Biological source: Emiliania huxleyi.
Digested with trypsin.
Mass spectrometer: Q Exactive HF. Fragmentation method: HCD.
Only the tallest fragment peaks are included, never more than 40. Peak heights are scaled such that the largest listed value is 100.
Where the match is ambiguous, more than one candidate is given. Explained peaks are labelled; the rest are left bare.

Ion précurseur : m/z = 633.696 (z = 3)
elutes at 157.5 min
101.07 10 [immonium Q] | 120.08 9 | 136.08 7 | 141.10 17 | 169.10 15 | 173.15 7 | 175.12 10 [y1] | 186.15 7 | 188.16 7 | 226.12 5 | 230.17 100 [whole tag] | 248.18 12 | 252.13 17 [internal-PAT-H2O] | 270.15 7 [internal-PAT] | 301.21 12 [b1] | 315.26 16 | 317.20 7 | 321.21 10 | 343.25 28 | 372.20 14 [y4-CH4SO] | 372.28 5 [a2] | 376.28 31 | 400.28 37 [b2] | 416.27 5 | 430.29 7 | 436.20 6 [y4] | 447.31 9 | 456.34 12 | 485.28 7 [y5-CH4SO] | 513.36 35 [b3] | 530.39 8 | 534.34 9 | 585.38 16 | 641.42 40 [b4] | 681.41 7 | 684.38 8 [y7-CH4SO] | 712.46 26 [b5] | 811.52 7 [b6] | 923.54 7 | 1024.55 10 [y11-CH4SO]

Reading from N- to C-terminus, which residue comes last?
Residue: arginine (R).

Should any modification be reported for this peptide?
Yes. Mods: a TMT 6/10/11-plex tag on the N-terminus and oxidation on M16.

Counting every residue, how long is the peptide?
Length: 17 residues.

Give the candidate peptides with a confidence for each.
#1 (+229.16)-AVLQAVPATAAQLGGM(+15.99)R (confidence 99%)
Probably mixed in: (+229.16)-LLEFSAK(+229.16) (2+), giving 376.28: y1 | 447.31: y2 | 456.34: b2 | 534.34: y3 | 585.38: b3 | 681.41: y4 | 923.54: y6